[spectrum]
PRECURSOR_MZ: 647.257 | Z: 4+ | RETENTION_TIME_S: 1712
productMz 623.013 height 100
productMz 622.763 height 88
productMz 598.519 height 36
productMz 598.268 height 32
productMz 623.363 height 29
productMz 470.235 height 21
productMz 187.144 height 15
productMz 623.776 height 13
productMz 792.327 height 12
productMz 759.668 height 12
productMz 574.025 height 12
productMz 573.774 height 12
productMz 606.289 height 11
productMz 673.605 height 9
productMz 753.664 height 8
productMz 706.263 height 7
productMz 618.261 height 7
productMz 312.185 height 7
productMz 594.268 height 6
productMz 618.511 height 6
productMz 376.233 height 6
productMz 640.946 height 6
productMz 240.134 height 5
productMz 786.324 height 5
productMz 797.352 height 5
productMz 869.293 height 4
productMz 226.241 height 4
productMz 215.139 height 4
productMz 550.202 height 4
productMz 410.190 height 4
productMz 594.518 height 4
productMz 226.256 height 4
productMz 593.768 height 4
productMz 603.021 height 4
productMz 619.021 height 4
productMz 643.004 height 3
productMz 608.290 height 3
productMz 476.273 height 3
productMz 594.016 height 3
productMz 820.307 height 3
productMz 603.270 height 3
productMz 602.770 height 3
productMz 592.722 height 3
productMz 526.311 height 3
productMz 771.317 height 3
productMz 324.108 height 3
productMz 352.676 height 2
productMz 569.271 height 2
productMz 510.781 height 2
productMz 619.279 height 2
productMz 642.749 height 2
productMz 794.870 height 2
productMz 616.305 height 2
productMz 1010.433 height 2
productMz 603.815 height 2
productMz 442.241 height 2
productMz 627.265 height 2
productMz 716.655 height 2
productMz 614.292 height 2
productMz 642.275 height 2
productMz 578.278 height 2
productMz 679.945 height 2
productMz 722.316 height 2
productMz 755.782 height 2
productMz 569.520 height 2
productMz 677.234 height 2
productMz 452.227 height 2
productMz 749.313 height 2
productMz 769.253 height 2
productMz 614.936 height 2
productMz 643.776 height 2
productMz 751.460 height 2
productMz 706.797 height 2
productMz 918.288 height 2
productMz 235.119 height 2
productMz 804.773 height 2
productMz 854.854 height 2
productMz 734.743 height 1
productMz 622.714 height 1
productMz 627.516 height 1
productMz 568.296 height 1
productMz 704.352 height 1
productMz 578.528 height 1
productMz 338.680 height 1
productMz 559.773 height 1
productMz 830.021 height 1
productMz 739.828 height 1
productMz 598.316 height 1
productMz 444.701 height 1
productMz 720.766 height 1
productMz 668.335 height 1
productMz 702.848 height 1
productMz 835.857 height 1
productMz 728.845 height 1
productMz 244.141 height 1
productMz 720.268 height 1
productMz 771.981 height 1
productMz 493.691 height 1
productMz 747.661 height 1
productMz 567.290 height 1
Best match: RSPEPHDS(ph)S(ph)EADS(ph)AEKPTHIR
Confidence: secure
Lower-ranked matches: -
Calculated monoisotopic mass: 2584.9986 Da | Intensity explained: 49% | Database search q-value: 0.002 | Residues the ladder does not order: R1-S2, P3-E4, S9-A11, A14-E15, T18-R21
Peak assignments: 623.013 [prec-H3PO4++++ M+1]; 622.763 [prec-H3PO4++++]; 623.363 [y5]; 470.235 [b4]; 706.263 [y17+++]; 312.185 [y5++]; 376.233 [y6++]; 869.293 [b15-H3PO4++]; 410.190 [b7++]; 643.004 [prec-NH3++++]; 476.273 [y8++]; 592.722 [b10-H3PO4++]; 526.311 [y4]; 352.676 [b6++]; 510.781 [y9-H3PO4++]; 642.749 [prec-H2O++++]; 603.815 [y11-H3PO4++]; 442.241 [a4]; 677.234 [b11++]; 452.227 [b4-H2O]; 769.253 [b13-H3PO4++]; 751.460 [y6]; 918.288 [b15++]; 804.773 [b14-H3PO4++]; 734.743 [b12++]; 568.296 [y10-H3PO4++]; 704.352 [b6]; 559.773 [y9++]; 444.701 [b8-H3PO4++]; 668.335 [y12-H3PO4++]; 244.141 [b2]; 493.691 [b8++]; 567.290 [b5]

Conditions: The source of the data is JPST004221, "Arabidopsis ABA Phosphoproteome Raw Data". The sample analysed here came from Arabidopsis thaliana. The sample: strain: Col-0; genotype: wild type; material: root; treatment: abscisic acid (ABA); dose: 50 µM; time: 0 min; extract: phosphopeptide enrichment (HAMMOC). Digestion of the proteins employed trypsin. Data were collected with HCD fragmentation on Q Exactive.